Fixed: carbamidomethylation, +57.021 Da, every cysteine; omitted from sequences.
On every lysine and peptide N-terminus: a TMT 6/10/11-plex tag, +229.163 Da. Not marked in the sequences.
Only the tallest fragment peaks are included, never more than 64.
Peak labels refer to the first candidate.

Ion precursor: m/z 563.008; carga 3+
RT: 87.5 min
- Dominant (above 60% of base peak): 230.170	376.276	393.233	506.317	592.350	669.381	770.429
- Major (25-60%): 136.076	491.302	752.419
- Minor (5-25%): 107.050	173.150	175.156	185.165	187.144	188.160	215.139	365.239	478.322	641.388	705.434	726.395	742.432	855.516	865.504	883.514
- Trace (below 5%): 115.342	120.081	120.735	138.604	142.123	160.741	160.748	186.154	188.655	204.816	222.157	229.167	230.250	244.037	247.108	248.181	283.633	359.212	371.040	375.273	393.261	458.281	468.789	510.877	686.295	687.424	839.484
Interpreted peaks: 136.076 [immonium Y], 187.144 [int. TL-CO], 215.139 [int. TL], 230.170 [tag ion], 365.239 [a1], 376.276 [y1], 393.233 [b1], 478.322 [a2], 491.302 [y2], 506.317 [b2], 592.350 [y3], 641.388 [a3], 669.381 [b3], 687.424 [y4-H2O], 705.434 [y4], 742.432 [a4], 752.419 [b4-H2O], 770.429 [b4], 855.516 [a5], 865.504 [b5-H2O], 883.514 [b5]
Top candidate: YLYTLVITDK
Probability correct: 0.99
Other possibilities: none close
Theoretical neutral mass: 1686.0010 Da | Intensity explained: 86% | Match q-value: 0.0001 | Protein: Large ribosomal subunit protein eL38 (RPL38, P63173) | Protein positions: 41-50 | Protein's organism: Homo sapiens | Measured neutral mass: 1686.002 Da | Order taken from the database: none

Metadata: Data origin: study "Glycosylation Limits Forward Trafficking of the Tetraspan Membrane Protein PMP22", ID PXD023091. In terms of species, the sample is from Homo sapiens. Sample details: strain: HEK293; material: cell lysate; treatment: anti-myc co-immunoprecipitation (PMP22 bait); extract: anti-myc immunoprecipitate; method: TMT 6-plex, MudPIT LC-MS/MS. Protein cleavage by trypsin. Peptide fragmentation: HCD.